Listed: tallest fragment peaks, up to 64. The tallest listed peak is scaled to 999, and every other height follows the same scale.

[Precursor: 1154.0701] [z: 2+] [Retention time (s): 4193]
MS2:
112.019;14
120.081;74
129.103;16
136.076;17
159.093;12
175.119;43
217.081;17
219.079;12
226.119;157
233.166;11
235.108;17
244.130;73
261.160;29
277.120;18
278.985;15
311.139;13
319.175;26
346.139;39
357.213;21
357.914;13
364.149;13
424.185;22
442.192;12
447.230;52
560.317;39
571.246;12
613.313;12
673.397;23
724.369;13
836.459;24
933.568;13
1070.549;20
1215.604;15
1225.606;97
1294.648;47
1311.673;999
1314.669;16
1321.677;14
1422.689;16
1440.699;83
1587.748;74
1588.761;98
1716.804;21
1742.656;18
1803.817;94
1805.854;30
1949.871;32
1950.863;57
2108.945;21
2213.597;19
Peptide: GSVIFSEFEPGSSFYLIQSGR
Conf.: 99%
Also possible: nothing close
PTMs: none | Precursor mass error: +1.6 ppm | Intensity explained: 72% | Bond coverage: 12 of 20 | Protein match: Cyclic nucleotide-binding protein (TPE_2295, S6A911)
What each peak is: 175.119 is y1+ | 319.175 is y3+ | 447.230 is y4+ | 560.317 is y5+ | 673.397 is y6+ | 836.459 is y7+ | 1070.549 is y9+ | 1311.673 is y12+ | 1440.699 is y13+ | 1716.804 is y15+ | 244.130 is b3+ | 357.213 is b4+ | 1294.648 is y12-NH3+ | 1422.689 is y13-H2O+ | 226.119 is b3-H2O+ | 217.081 is int. SE | 233.166 is int. IF-CO | 235.108 is int. FS | 261.160 is int. IF | 277.120 is int. EF | 311.139 is int. FY | 346.139 is int. FSE-H2O | 364.149 is int. FSE | 120.081 is imm. F | 136.076 is imm. Y

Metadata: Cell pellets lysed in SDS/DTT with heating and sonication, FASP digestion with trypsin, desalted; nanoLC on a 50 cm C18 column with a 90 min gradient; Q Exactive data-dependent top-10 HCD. Recorded for this sample: organism: Treponema pedis; material: cell pellet. Proteolytic enzyme: trypsin. Tandem mass spectra were obtained on Q Exactive.